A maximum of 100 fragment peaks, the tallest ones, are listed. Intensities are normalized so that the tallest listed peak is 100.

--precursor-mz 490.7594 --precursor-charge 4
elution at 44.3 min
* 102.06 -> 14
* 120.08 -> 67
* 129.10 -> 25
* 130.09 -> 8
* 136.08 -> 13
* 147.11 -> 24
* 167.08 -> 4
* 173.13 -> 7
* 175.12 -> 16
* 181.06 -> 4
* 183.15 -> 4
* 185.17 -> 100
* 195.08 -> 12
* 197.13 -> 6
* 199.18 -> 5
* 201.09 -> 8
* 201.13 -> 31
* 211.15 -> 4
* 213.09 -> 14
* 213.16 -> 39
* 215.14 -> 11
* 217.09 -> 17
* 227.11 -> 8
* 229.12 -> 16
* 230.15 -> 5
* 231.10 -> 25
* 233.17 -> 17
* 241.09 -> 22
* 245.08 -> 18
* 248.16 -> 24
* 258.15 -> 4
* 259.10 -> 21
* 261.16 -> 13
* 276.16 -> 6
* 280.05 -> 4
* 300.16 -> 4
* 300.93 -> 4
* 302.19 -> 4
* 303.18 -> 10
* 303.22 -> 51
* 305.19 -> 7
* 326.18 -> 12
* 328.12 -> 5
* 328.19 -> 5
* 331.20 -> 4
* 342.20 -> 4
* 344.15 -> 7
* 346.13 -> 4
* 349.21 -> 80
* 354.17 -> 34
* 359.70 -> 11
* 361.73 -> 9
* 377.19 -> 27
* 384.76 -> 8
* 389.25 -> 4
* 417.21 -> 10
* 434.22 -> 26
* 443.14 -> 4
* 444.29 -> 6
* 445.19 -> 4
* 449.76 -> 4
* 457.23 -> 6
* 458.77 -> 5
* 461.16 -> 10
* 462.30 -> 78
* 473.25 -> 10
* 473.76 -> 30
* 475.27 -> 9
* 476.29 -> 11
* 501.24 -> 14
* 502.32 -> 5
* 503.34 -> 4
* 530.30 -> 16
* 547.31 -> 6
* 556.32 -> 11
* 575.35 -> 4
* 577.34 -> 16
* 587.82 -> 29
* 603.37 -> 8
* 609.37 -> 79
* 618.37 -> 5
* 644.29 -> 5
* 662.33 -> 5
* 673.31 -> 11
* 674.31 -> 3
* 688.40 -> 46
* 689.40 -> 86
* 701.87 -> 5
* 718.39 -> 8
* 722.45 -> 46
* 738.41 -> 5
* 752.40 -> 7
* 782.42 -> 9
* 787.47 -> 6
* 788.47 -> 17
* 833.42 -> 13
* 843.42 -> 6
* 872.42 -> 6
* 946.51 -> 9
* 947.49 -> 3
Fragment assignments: immonium E (102.06); y1 (175.12); a2 (185.17); b2 (213.16); y5^2 (302.19); y2 (303.22); b3 (328.19); internal VDE (344.15); y6^2 (359.70); y7^2 (417.21); b4 (457.23); internal DETD (461.16); y8^2 (473.76); y4 (475.27); y9^2 (530.30); y10^2 (587.82); y5 (603.37); b6 (673.31); y12^2 (701.87); y6 (718.39); y13^2 (752.40); y7 (833.42); y8 (946.51)
Rank 1: IVDETDIDILDDKGDKR (confidence 99%)
Molecular formula: C82H138N22O33 | Calculated mass: 1958.9797 Da | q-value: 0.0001
Looks chimeric with: EELFITTK, charge 2, m/z 490.78; its peaks: y1 (147.11); y2 (248.16); b2 (259.10); y3 (349.21); y4 (462.30); y5 (609.37); y6 (722.45)

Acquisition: Recorded for this sample: material: bacterial cells; medium: meat simulation medium; time: exponential growth phase. Enzymatic digestion was performed using trypsin. The measurements used Q Exactive HF-X as the mass spectrometer and HCD for fragmentation.